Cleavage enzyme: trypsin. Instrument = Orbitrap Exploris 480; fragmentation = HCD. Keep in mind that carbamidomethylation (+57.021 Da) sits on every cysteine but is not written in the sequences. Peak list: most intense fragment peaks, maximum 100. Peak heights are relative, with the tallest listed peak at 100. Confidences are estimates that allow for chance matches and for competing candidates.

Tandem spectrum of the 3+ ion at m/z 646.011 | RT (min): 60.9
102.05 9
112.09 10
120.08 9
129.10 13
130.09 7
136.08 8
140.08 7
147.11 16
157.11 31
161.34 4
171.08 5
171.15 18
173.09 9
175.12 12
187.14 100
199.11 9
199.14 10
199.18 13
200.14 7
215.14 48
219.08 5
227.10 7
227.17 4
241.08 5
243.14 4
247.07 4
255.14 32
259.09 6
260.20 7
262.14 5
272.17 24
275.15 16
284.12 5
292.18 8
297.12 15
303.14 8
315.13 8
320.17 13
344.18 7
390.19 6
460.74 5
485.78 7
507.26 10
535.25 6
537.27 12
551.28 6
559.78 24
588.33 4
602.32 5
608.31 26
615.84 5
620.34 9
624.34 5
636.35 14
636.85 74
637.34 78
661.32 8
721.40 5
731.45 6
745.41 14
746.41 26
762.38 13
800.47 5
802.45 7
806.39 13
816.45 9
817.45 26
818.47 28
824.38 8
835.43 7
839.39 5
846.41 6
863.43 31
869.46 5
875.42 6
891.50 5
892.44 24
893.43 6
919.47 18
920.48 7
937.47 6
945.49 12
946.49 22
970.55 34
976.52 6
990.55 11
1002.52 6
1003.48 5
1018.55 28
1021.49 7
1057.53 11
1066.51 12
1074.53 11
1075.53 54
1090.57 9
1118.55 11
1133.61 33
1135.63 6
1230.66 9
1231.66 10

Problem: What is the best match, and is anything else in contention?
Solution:
1. VVIKGYASPEGNLAFNEK [99%]

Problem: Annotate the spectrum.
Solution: imm E at 102.05, imm F at 120.08, y1-H2O at 129.10, y1-NH3 at 130.09, imm Y at 136.08, y1 at 147.11, a2 at 171.15, b2 at 199.14, y3 at 390.19, y4 at 537.27, y10^2 at 559.78, y5 at 608.31, y6 at 721.40, b7 at 731.45, b8-H2O at 800.47, b8 at 818.47, y7 at 835.43, y16^2 at 869.46, y8-NH3 at 875.42, y8 at 892.44, y9-H2O at 1003.48, y9 at 1021.49, y10 at 1118.55
Probable co-eluting peptide: TLEEAGAEVELK, charge 2, m/z 644.83; its peaks: b2 at 215.14, y2 at 260.20, b3 at 344.18, y7 at 745.41, y8 at 816.45, y9 at 945.49, y10 at 1074.53